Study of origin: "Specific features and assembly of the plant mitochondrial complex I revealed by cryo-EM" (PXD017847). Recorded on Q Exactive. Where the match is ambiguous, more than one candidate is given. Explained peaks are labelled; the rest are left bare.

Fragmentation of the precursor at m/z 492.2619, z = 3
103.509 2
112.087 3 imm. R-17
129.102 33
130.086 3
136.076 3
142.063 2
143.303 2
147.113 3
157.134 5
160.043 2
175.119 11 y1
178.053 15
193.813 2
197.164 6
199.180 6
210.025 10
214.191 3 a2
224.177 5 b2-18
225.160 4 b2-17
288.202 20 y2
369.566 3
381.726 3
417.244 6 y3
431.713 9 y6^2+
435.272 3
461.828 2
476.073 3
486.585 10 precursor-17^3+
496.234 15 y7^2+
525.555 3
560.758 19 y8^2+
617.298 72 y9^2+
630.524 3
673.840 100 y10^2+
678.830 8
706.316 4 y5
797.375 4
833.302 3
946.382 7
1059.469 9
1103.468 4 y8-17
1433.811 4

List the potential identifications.
KLIEERC(+57.02)EELR 0.99